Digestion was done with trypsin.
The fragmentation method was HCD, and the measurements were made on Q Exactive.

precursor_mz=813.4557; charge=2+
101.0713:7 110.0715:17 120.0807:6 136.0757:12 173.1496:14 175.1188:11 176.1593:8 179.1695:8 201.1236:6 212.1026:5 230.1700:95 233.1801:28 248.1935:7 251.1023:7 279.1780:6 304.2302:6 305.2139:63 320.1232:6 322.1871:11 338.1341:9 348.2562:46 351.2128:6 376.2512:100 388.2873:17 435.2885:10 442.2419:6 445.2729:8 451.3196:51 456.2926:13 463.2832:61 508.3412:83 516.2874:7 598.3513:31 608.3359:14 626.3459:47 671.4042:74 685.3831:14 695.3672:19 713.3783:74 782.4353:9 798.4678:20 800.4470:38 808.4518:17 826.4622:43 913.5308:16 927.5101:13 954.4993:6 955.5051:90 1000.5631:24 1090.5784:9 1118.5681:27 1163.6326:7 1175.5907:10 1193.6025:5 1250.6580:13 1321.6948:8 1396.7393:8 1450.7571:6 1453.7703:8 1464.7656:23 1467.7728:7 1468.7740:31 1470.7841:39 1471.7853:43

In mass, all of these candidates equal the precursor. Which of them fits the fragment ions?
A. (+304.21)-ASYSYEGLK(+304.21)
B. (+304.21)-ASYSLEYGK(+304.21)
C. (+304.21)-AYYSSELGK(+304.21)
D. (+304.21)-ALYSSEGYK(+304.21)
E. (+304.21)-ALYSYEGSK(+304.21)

Which one? B, (+304.21)-ASYSLEYGK(+304.21). In terms of matched b and y ions, the counts are 10 for A, 16 for B, 6 for C, 8 for D and 4 for E.

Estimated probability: 0.99
What each peak is:
m/z 136.0757: imm. Y
m/z 201.1236: int(SL)
m/z 251.1023: int(SY)
m/z 305.2139: tag ion
m/z 320.1232: int(SYS-18)
m/z 338.1341: int(SYS)
m/z 348.2562: a1
m/z 376.2512: b1
m/z 435.2885: a2
m/z 445.2729: b2-18
m/z 451.3196: y1
m/z 463.2832: b2
m/z 508.3412: y2
m/z 598.3513: a3
m/z 608.3359: b3-18
m/z 626.3459: b3
m/z 671.4042: y3
m/z 685.3831: a4
m/z 695.3672: b4-18
m/z 713.3783: b4
m/z 782.4353: y4-18
m/z 798.4678: a5
m/z 800.4470: y4
m/z 808.4518: b5-18
m/z 826.4622: b5
m/z 913.5308: y5
m/z 927.5101: a6
m/z 955.5051: b6
m/z 1000.5631: y6
m/z 1090.5784: a7
m/z 1118.5681: b7
m/z 1163.6326: y7
m/z 1175.5907: b8
m/z 1250.6580: y8